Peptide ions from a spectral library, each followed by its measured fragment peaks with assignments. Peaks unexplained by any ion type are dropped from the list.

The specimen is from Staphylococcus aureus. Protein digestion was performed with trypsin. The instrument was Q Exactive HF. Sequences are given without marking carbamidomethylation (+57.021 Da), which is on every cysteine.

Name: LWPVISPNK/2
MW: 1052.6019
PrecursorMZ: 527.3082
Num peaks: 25
84.081 351 K-NH3 immonium
86.097 999 L/I immonium
87.056 54 N immonium
129.102 415 y1-H2O+
130.086 261 y1-NH3+
147.113 437 y1+
159.092 227 W immonium
244.129 35 y2-NH3+
261.156 112 y2+
272.176 446 a2+
299.135 29 int(SPN)
300.172 140 b2+
310.212 87 int(PVI)
340.199 70 y3-H2O+
341.182 96 y3-NH3+
358.208 725 y3+
377.727 70 y7++
397.243 93 int(PVIS)
427.228 62 y4-H2O+
428.215 37 y4-NH3+
445.240 352 y4+
540.314 30 y5-H2O+
558.325 236 y5+
657.394 117 y6+
754.445 321 y7+
Confidence: near certain

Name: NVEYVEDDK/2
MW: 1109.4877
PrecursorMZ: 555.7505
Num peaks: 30
84.045 143 E-H2O immonium
84.081 340 K-NH3 immonium
87.056 86 a1+
88.040 151 D immonium
102.055 136 E immonium
129.103 411 y1-H2O+
130.087 159 y1-NH3+
136.076 234 Y immonium
147.113 363 y1+
186.124 999 a2+
197.092 67 b2-NH3+
214.119 177 b2+
244.129 76 y2-H2O+
262.140 344 y2+
326.134 28 b3-NH3+
342.093 29 int(EDD-H2O)
343.162 75 b3+
344.145 26 int(VED)
359.156 29 y3-H2O+
360.103 28 int(EDD)
374.172 67 int(VEY-H2O)
377.167 219 y3+
392.183 50 int(VEY)
459.172 33 int(VEDD)
488.199 113 y4-H2O+
506.209 200 y4+
605.278 112 y5+
768.341 98 y6+
879.372 55 y7-H2O+
897.384 117 y7+
Confidence: near certain

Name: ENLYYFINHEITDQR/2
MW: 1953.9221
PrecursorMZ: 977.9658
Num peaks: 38
136.076 275 Y immonium
175.119 110 y1+
200.139 50 int(NL-CO)
226.082 228 b2-H2O+
227.066 52 b2-NH3+
228.134 79 int(NL)
244.093 602 b2+
249.160 66 int(LY-CO)
252.110 45 int(NH)
267.109 50 int(HE)
277.154 54 int(LY)
283.144 52 int(YF-CO)
285.167 55 y2-H2O+
286.153 91 y2-NH3+
299.140 58 int(YY-CO)
303.178 999 y2+
311.140 49 int(YF)
327.134 57 int(YY)
329.182 40 a3+
339.166 191 b3-H2O+
357.177 330 b3+
381.152 53 int(NHE)
391.198 45 int(NLY)
492.247 45 a4+
494.236 49 int(INHE)
502.230 94 b4-H2O+
519.254 76 y4+
520.239 59 b4+
632.335 149 y5+
761.378 132 y6+
898.438 209 y7+
995.453 80 y8-NH3+
1012.481 305 y8+
1125.566 214 y9+
1272.634 276 y10+
1418.676 47 b11-H2O+
1435.696 205 y11+
1598.761 90 y12+
Confidence: near certain

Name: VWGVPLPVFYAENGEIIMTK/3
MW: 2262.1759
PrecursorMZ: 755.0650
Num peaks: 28
159.092 279 W immonium
230.150 159 y2-H2O+
248.161 457 y2+
254.151 147 int(GVP)
258.160 415 a2+
286.155 753 b2+
294.181 127 y5-H2O++
300.156 301 int(GEI)
308.198 132 int(PLP)
310.212 141 int(VPL)
343.177 999 b3+
344.198 355 int(PVF)
358.213 131 int(IIM)
379.201 615 y3+
382.176 192 int(FYA)
407.265 270 int(VPLP)
414.199 181 int(NGEI)
414.250 191 a4+
442.244 181 b4+
492.286 419 y4+
507.262 168 int(PVFY)
605.368 230 y5+
624.388 135 a6+
652.383 535 b6+
791.435 301 y7+
848.507 138 b8+
1034.518 221 y9+
1105.553 217 y10+
Confidence: near certain

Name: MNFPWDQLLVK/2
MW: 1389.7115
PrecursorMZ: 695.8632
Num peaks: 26
101.072 103 Q immonium
104.053 621 M immonium
120.081 816 F immonium
129.102 285 y1-H2O+
130.086 239 y1-NH3+
147.113 408 y1+
159.092 167 W immonium
218.095 81 a2+
229.064 244 b2-NH3+
246.091 999 b2+
246.181 115 y2+
357.176 126 int(DQL)
359.265 85 y3+
393.158 79 b3+
399.166 310 int(PWD)
470.263 57 int(DQLL)
472.350 80 y4+
499.787 121 y8++
527.225 252 int(PWDQ)
543.252 55 int(WDQL)
600.410 94 y5+
640.311 209 int(PWDQL)
715.432 154 y6+
753.395 136 int(PWDQLL)
901.514 181 y7+
998.566 220 y8+
Confidence: near certain

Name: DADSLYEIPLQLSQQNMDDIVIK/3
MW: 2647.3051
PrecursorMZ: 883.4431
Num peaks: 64
183.149 340 int(IP-CO)
185.165 63 int(IV-CO)
187.071 415 b2+
201.124 135 int(SL)
203.066 123 int(DS)
211.144 324 int(IP)
213.160 52 int(IV)
214.155 78 int(LQ-CO)
215.139 54 int(EI-CO)
216.098 88 int(SQ)
225.123 50 int(EI-H2O)
229.118 65 int(DI)
242.150 155 int(LQ)
243.134 50 int(EI)
249.160 75 int(LY-CO)
260.197 332 y2+
265.118 120 int(YE-CO)
274.104 79 a3+
277.155 87 int(LY)
284.088 65 b3-H2O+
293.113 340 int(YE)
298.140 174 int(DSL-H2O)
302.098 286 b3+
316.150 101 int(DSL)
339.203 999 int(PLQ)
359.265 249 y3+
362.102 71 int(MDD)
364.187 64 int(SLY)
371.120 471 b4-H2O+
389.130 272 b4+
406.197 146 int(LYE)
443.215 61 int(DDIV)
452.287 297 int(IPLQ)
472.349 213 y4+
474.221 104 a5+
476.145 103 int(NMDD)
484.204 273 b5-H2O+
493.230 76 int(SLYE)
502.214 183 b5+
539.319 97 int(PLQLS)
587.377 169 y5+
647.268 68 b6-H2O+
665.278 133 b6+
667.378 70 int(PLQLSQ)
702.404 170 y6+
776.309 112 b7-H2O+
794.321 205 b7+
833.444 165 y7+
871.463 90 y15++
889.396 61 b8-H2O+
907.404 90 b8+
947.487 300 y8+
1057.532 64 y9-H2O+
1058.521 189 y9-NH3+
1075.545 185 y9+
1186.580 141 y10-NH3+
1203.604 109 y10+
1273.612 99 y11-NH3+
1290.636 432 y11+
1386.695 60 y12-NH3+
1403.721 216 y12+
1514.758 63 y13-NH3+
1531.773 51 y13+
1741.916 71 y15+
Confidence: near certain